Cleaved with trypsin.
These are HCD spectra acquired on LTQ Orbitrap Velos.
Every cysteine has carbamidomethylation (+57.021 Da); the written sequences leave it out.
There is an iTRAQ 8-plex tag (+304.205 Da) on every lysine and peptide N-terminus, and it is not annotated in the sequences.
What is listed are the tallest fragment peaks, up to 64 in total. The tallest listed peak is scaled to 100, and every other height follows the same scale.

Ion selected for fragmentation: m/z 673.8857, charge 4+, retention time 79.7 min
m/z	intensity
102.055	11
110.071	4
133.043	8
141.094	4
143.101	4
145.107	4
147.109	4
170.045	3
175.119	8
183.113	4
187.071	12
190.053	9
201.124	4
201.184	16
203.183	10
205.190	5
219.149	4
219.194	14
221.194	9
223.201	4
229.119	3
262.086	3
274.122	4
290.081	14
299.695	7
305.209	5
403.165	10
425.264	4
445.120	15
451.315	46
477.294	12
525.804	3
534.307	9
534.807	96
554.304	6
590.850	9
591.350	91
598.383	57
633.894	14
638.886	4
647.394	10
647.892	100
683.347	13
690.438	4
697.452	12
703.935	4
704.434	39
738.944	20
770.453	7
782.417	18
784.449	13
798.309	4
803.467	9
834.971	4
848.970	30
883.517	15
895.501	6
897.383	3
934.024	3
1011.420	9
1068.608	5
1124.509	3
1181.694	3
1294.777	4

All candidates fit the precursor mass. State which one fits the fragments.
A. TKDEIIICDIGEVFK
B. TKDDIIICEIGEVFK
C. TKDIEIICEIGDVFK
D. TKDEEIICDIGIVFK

TKDDIIICEIGEVFK, listed as B. Matching the b and y ions to the spectrum gives 8 for A, 16 for B, 5 for C and 5 for D.

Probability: 99%
Ions assigned: b(6)++ 647.892, b(4)++ 534.807, b(5)++ 591.350, y(2) 598.383, y(1) 451.315, b(7)++ 704.434, b(9)++ 848.970, y(5) 883.517, CE internal 290.081, b(8)++ 784.449, y(3) 697.452, b(3)++ 477.294, GE internal 187.071, immonium E 102.055, ICE internal 403.165, immonium C(cam) 133.043, y(2)++ 299.695, cleaved tag 305.209, b(4) 1068.608, IC internal 274.122, b(6)-H2O++ 638.886, DI-CO internal 201.124, b(6) 1294.777, b(11)++ 934.024, b(4)-H2O++ 525.804, b(5) 1181.694, CE-CO internal 262.086, DI internal 229.119